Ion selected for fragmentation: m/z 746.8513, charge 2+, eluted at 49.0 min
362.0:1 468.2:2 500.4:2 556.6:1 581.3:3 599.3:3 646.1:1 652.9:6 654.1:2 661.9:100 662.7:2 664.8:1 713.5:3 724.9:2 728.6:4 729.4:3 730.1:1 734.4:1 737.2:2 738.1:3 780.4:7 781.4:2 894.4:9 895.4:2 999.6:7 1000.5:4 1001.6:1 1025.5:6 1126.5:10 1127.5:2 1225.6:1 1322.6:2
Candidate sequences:
  GLPVTMNPYDEEK | near certain
PTMs: none
Elemental formula: C65H101N15O23S
Calculated mass: 1491.6915 Da
Precursor error: -2.3 ppm
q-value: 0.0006
Protein match: dTDP-4-amino-4,6-dideoxygalactose transaminase (SAMN02745229_01351, A0A1M5XVH6)
Position in protein: 289-301
Taxon: Butyrivibrio fibrisolvens
Annotation: b6-H2O at 581.3 | b6 at 599.3 | y11-H2O++ at 652.9 | y11++ at 661.9 | b7 at 713.5 | p-H2O++ at 738.1 | y6 at 780.4 | y6 isotope at 781.4 | y7 at 894.4 | y7 isotope at 895.4 | y8 at 1025.5 | y9 at 1126.5 | y9 isotope at 1127.5

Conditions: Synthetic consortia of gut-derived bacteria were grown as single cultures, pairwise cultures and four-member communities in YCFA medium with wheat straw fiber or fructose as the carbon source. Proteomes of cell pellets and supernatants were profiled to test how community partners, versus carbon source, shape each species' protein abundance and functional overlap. Sample details: medium: YCFA medium. The digest was prepared with trypsin. Peptide fragmentation: CID. Low-resolution MS/MS; allow 0.5 m/z on fragment masses.